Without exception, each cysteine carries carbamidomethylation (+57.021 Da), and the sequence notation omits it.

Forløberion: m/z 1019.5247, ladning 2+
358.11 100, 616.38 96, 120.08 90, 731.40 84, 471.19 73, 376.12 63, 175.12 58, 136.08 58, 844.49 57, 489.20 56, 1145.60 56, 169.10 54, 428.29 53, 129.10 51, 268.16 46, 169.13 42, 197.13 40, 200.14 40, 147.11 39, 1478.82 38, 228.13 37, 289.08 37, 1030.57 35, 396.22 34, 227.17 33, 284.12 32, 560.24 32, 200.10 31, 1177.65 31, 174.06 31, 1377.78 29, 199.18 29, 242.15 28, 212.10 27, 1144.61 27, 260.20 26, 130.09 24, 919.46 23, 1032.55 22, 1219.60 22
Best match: (+42.01)-MDSLATSINQFALELSKK
P(correct): 0.90
Modified residues: acetylation on the N-terminus | Molecular formula: C89H148N22O30S | Error: -5.1 ppm | Bond coverage: 8 of 17 | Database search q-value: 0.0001 | Neutral mass: 2037.035 Da
What each peak is:
| m/z | ion |
|---|---|
| 358.11 | b3-H2O |
| 120.08 | F immonium |
| 731.40 | y13-NH3++ |
| 471.19 | b4-H2O |
| 376.12 | b3 |
| 489.20 | b4 |
| 129.10 | y1-H2O |
| 200.14 | internal IN-CO |
| 147.11 | y1 |
| 1478.82 | y13 |
| 228.13 | internal IN |
| 289.08 | b2 |
| 560.24 | b5 |
| 1177.65 | y10 |
| 174.06 | b1 |
| 1377.78 | y12 |
| 130.09 | y1-NH3 |

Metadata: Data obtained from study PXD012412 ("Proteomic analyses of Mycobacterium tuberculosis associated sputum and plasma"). Species listed for the study: Mycobacterium tuberculosis and Homo sapiens. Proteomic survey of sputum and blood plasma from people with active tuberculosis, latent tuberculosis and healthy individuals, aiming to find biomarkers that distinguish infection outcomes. Recorded for this sample: extract: FASP tryptic digest. Enzymatic digestion was performed using trypsin. Mass spectrometer: Q Exactive. Fragmentation method: HCD.